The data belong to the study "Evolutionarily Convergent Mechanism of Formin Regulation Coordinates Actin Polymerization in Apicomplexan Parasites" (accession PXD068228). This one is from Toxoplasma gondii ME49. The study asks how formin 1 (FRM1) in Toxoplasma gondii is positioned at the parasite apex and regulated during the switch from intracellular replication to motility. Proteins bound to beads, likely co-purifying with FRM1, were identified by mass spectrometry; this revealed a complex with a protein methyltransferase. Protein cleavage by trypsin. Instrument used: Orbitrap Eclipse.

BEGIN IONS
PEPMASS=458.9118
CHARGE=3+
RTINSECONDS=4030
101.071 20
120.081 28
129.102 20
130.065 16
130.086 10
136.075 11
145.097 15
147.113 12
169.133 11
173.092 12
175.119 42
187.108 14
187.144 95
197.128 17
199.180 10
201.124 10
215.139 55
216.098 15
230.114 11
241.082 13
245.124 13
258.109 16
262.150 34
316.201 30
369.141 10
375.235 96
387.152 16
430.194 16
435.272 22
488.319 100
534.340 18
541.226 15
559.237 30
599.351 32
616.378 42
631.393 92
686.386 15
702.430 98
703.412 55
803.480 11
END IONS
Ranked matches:
1. ATQEEISQLLSR [0.99]
Modified residues: none | Molecular formula: C57H99N17O22 | Share of listed intensity explained: 51% | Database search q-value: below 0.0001 | Protein's organism: Toxoplasma gondii | Observed mass: 1373.714 Da | Residues the ladder does not order: A1-T2, Q3-E4
Ions assigned:
175.119: y1 +R
262.150: y2 +S
375.235: y3 +L
488.319: y4 +L
616.378: y5 +Q
703.412: y6 +S
173.092: b2 +AT
430.194: b4 +QE
559.237: b5 +E
245.124: y2-NH3
599.351: y5-NH3
686.386: y6-NH3
541.226: b5-H2O
145.097: a2
201.124: IS internal
216.098: SQ internal
230.114: TQ internal
258.109: QE internal
369.141: QEE-H2O internal
387.152: QEE internal
101.071: imm. Q